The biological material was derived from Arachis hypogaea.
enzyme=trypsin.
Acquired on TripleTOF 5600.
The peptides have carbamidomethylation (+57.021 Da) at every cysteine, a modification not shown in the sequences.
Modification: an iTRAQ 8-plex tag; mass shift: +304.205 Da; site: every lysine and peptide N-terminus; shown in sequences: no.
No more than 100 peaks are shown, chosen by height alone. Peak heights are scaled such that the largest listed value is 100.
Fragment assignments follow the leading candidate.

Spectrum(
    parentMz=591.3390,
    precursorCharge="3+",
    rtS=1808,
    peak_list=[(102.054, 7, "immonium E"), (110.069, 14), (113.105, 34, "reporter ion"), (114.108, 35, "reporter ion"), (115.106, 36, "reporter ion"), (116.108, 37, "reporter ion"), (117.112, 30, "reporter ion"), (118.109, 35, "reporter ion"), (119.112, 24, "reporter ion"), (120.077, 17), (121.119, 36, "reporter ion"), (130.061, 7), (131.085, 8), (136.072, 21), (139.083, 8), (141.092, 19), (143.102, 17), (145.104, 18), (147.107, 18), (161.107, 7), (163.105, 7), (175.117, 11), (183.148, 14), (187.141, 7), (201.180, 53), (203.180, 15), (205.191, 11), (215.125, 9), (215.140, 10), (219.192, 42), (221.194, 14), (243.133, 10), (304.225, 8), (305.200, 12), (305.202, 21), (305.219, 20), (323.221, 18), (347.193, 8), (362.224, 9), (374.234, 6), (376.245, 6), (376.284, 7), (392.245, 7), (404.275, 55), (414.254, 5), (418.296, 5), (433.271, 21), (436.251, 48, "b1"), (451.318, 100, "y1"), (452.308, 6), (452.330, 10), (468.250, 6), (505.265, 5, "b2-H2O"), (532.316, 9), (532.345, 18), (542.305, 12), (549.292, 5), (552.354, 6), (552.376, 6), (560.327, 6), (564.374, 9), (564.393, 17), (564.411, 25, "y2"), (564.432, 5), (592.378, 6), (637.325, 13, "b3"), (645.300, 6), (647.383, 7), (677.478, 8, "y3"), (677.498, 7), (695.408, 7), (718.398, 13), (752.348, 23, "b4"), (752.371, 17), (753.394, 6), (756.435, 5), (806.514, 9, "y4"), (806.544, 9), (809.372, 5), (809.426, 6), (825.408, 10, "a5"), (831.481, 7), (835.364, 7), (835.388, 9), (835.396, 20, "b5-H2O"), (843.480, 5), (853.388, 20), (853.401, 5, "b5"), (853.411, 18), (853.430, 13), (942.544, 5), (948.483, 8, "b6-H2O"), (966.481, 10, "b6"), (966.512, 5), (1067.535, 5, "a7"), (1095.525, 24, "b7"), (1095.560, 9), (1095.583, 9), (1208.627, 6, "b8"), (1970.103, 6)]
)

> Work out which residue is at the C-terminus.
Lysine (K)

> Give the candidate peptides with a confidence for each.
{"MSNDTLELLK": "very high"}
Probably co-isolated: SPASALVSTLQAPAR (3+, m/z 591.68): 175.117 (y1) | 542.305 (y5) | 718.398 (b5) | 756.435 (y7) | 831.481 (b6)